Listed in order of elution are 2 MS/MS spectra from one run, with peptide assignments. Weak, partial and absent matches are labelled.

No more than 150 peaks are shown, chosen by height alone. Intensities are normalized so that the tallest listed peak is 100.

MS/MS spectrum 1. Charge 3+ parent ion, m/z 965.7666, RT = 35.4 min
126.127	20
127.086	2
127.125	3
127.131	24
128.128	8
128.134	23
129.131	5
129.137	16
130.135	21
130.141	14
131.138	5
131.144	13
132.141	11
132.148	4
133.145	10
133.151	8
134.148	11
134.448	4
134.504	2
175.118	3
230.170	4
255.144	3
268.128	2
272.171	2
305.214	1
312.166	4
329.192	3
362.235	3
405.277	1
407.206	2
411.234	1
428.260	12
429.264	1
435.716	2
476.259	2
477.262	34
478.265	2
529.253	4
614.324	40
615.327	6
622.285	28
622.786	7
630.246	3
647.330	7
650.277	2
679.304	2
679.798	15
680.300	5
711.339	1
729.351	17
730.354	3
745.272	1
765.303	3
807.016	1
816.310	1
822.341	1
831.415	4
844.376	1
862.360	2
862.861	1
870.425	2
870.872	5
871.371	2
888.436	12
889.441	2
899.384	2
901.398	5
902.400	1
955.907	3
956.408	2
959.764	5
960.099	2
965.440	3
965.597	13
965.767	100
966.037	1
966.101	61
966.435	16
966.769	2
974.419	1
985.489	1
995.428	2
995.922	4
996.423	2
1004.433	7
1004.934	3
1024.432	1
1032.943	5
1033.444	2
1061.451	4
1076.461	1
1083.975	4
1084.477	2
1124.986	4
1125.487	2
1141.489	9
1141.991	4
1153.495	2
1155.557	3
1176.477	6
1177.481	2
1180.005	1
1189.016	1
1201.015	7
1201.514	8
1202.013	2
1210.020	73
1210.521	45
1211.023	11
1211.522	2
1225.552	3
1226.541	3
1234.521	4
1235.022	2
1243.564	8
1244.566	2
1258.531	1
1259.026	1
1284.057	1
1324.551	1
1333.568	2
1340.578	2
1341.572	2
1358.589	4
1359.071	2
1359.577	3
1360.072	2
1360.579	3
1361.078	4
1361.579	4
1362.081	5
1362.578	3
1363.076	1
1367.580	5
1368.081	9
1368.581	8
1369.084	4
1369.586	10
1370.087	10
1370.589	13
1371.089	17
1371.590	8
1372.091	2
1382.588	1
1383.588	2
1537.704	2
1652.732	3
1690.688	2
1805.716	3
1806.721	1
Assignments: [(175.118, "y1 +R"), (272.171, "y2 +P"), (329.192, "y3 +G"), (428.260, "y4 +V"), (614.324, "y6 +GE"), (729.351, "y7 +D"), (844.376, "y8 +D"), (901.398, "y9 +G"), (529.253, "y10++ +R"), (1243.564, "y12 +GE"), (622.285, "y12++"), (1358.589, "y13 +D"), (679.798, "y13++"), (822.341, "y16++ +P[+15.9949]GD"), (870.872, "y17++ +P"), (899.384, "y18++ +G"), (955.907, "y19++ +P[+15.9949]"), (1004.433, "y20++ +P"), (1032.943, "y21++ +G"), (1076.461, "y22++ +S"), (1124.986, "y23++ +P"), (1153.495, "y24++ +G"), (1210.020, "y25++ +P[+15.9949]"), (807.016, "y25+++"), (362.235, "b1 +[+304.2071]-G"), (477.262, "b2 +D"), (647.330, "b4 +P[+15.9949]G"), (831.415, "b6 +PS"), (888.436, "b7 +G"), (985.489, "b8 +P"), (1155.557, "b10 +P[+15.9949]G"), (1537.704, "b14"), (1652.732, "b15 +D"), (1083.975, "b20++"), (1141.489, "b21++ +D"), (1234.521, "b23++ +GE"), (1284.057, "b24++ +V"), (255.144, "y2-NH3"), (312.166, "y3-NH3"), (411.234, "y4-NH3"), (711.339, "y7-H2O"), (1225.552, "y12-H2O"), (1226.541, "y12-NH3"), (1340.578, "y13-H2O"), (862.360, "y17-NH3++"), (995.428, "y20-H2O++"), (995.922, "y20-NH3++"), (1201.015, "y25-H2O++"), (1258.531, "y26-H2O++"), (870.425, "b7-H2O"), (959.764, "p-H2O+++"), (965.767, "p+++"), (268.128, "int(P[+15.9949]GP)"), (305.214, "intact tag"), (126.127, "reporter ion"), (127.125, "reporter ion"), (127.131, "reporter ion"), (128.128, "reporter ion"), (128.134, "reporter ion"), (129.131, "reporter ion"), (129.137, "reporter ion"), (130.135, "reporter ion"), (130.141, "reporter ion"), (131.138, "reporter ion"), (131.144, "reporter ion"), (132.141, "reporter ion"), (132.148, "reporter ion"), (133.145, "reporter ion"), (133.151, "reporter ion"), (134.148, "reporter ion"), (429.264, "y4 M+1"), (478.265, "b2 M+1"), (615.327, "y6 M+1"), (622.786, "y12++ M+1"), (680.300, "y13++ M+1"), (730.354, "y7 M+1"), (862.861, "y17-NH3++ M+1"), (871.371, "y17++ M+1"), (889.441, "b7 M+1"), (902.400, "y9 M+1"), (956.408, "y19++ M+1"), (960.099, "p-H2O+++ M+1"), (966.101, "p+++ M+1"), (966.435, "p+++ M+2"), (966.769, "p+++ M+3"), (996.423, "y20-NH3++ M+1"), (1004.934, "y20++ M+1"), (1033.444, "y21++ M+1"), (1084.477, "b20++ M+1"), (1125.487, "y23++ M+1"), (1141.991, "b21++ M+1"), (1201.514, "y25-H2O++ M+1"), (1202.013, "y25-H2O++ M+2"), (1210.521, "y25++ M+1"), (1211.023, "y25++ M+2"), (1211.522, "y25++ M+3"), (1235.022, "b23++ M+1"), (1244.566, "y12 M+1"), (1259.026, "y26-H2O++ M+1"), (1341.572, "y13-H2O M+1")]
Likeliest peptide: [+304.2071]-GDP[+15.9949]GPSGPP[+15.9949]GPP[+15.9949]GDDGERGDDGEVGPR
Confidence in the match: more likely than not
Next best: none in contention

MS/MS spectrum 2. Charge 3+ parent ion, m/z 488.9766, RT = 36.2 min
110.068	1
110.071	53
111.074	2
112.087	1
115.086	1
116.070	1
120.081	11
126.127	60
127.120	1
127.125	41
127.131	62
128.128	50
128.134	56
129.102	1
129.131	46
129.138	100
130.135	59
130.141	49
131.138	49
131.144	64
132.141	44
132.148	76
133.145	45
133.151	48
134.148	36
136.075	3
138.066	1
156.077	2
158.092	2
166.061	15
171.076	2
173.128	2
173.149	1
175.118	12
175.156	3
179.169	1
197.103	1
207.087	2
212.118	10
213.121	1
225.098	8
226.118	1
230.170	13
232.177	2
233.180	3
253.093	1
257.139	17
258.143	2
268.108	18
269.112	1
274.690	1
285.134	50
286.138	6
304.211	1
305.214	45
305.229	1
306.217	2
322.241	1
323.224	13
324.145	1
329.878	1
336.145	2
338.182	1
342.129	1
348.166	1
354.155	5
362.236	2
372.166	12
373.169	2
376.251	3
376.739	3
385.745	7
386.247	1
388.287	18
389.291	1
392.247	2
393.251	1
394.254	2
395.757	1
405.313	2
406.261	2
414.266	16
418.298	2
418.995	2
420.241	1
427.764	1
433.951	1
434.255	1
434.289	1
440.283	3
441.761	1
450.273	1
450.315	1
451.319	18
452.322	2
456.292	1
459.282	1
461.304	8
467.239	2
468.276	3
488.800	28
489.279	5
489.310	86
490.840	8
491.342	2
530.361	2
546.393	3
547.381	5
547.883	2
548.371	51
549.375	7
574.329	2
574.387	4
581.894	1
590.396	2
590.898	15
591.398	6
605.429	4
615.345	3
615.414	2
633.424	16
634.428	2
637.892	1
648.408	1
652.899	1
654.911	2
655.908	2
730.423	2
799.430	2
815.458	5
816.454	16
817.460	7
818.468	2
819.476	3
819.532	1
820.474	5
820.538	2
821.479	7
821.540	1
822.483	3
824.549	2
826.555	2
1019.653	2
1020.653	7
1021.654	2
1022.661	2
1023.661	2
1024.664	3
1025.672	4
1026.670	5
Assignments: [(451.319, "y1 +K[+304.2071]"), (548.371, "y2 +P"), (274.690, "y2++"), (490.840, "y3++ +K[+304.2071]"), (547.381, "y4++ +L"), (590.898, "y5++ +S"), (285.134, "b2 +FH"), (372.166, "b3 +S"), (459.282, "b5++ +LK[+304.2071]"), (530.361, "y2-H2O"), (581.894, "y5-H2O++"), (354.155, "b3-H2O"), (467.239, "b4-H2O"), (450.273, "b5-H2O++"), (257.139, "a2"), (197.103, "int(HS-CO)"), (207.087, "int(HS-H2O)"), (225.098, "int(HS)"), (338.182, "int(HSL)"), (546.393, "int(LK[+304.2071])"), (615.414, "int(SLK[+304.2071]-H2O)"), (633.424, "int(SLK[+304.2071])"), (110.071, "imm H"), (120.081, "imm F"), (305.214, "intact tag"), (126.127, "reporter ion"), (127.120, "reporter ion"), (127.125, "reporter ion"), (127.131, "reporter ion"), (128.128, "reporter ion"), (128.134, "reporter ion"), (129.131, "reporter ion"), (129.138, "reporter ion"), (130.135, "reporter ion"), (130.141, "reporter ion"), (131.138, "reporter ion"), (131.144, "reporter ion"), (132.141, "reporter ion"), (132.148, "reporter ion"), (133.145, "reporter ion"), (133.151, "reporter ion"), (134.148, "reporter ion"), (111.074, "imm H M+1"), (258.143, "a2 M+1"), (286.138, "b2 M+1"), (306.217, "intact tag M+1"), (373.169, "b3 M+1"), (452.322, "y1 M+1"), (491.342, "y3++ M+1"), (547.883, "y4++ M+1"), (549.375, "y2 M+1"), (591.398, "y5++ M+1"), (634.428, "int(SLK[+304.2071]) M+1")]
Likeliest peptide: FHSLK[+304.2071]PK[+304.2071]
Confidence in the match: highly likely
Next best: none in contention
Intensity explained: 74%
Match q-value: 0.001
Residues the ladder does not order: F1-H2

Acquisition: The sample was prepared from Homo sapiens. The proteins had been digested by trypsin. Acquired on Orbitrap Exploris 480 with HCD.